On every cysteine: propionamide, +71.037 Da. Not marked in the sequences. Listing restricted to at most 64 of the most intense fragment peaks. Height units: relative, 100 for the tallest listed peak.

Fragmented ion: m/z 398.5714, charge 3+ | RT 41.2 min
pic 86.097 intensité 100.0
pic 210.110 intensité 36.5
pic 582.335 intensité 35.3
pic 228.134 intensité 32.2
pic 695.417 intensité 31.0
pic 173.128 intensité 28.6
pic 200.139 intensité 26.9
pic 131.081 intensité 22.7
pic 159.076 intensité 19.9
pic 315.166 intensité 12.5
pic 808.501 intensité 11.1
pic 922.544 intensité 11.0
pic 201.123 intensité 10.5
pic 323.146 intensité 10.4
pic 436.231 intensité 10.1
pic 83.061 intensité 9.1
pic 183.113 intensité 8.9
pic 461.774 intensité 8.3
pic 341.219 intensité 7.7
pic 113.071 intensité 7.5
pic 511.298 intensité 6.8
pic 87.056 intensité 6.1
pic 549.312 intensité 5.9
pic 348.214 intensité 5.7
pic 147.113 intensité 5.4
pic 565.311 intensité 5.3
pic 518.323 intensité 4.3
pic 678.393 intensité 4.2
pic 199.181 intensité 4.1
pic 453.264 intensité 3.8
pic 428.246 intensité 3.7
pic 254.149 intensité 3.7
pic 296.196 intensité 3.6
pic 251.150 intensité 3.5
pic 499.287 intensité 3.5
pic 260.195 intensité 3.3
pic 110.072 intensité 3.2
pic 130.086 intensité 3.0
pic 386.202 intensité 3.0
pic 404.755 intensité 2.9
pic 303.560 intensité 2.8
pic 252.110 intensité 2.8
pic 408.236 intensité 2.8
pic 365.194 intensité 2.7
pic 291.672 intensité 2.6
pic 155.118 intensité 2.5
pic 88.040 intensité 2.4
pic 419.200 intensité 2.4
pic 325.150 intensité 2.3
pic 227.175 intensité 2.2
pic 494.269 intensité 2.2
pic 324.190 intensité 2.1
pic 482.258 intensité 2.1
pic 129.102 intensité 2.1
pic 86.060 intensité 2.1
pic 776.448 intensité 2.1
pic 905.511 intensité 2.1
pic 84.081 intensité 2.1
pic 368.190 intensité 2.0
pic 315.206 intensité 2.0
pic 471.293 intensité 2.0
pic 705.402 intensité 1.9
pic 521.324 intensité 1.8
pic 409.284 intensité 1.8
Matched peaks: y1 +K at 147.113 | y2 +L at 260.195 | y4 +NH at 511.298 | y5 +A at 582.335 | y5 2+ at 291.672 | y6 +L at 695.417 | y6 2+ at 348.214 | y7 +L at 808.501 | y7 2+ at 404.755 | y8 +N at 922.544 | y8 2+ at 461.774 | y9 2+ +I at 518.323 | b2 +AS at 159.076 | b4 +IN at 386.202 | b5 +L at 499.287 | y1-H2O at 129.102 | y1-NH3 at 130.086 | y4-NH3 at 494.269 | y5-NH3 at 565.311 | y6-NH3 at 678.393 | y8-NH3 at 905.511 | y8-NH3 2+ at 453.264 | b3-H2O at 254.149 | b4-H2O at 368.190 | b5-NH3 at 482.258 | a2 at 131.081 | a5 at 471.293 | int. SI-CO at 173.128 | int. SI-H2O at 183.113 | int. LL-CO at 199.181 | int. IN-CO at 200.139 | int. SI at 201.123 | int. LL at 227.175 | int. IN at 228.134 | int. HL at 251.150 | int. NH at 252.110 | int. SIN at 315.166 | int. ANH at 323.146 | int. INL at 341.219 | int. NHL at 365.194 | int. SINL at 428.246 | int. LANH at 436.231 | imm(K-NH3) at 84.081 | imm(L/I) at 86.097 | imm(N) at 87.056 | imm(H) at 110.072
Possible identities:
- ASINLLANHLK (prob. 99%)
Formula: C53H92N16O15
Precursor mass error: -0.4 ppm
Share of listed intensity explained: 84%
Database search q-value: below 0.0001
Taxon: Bos taurus
Precursor neutral mass: 1192.692 Da
Order not fixed by the main ion series: A1-S2, N8-H9

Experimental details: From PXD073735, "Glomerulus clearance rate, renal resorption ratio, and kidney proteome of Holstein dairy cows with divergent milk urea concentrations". Sampled organism(s): Bos taurus. The sample: strain: German Holstein; material: kidney cortex and medulla; medium: total mixed ration, 15% crude protein. Protease used: trypsin. MS instrument: Q Exactive HF.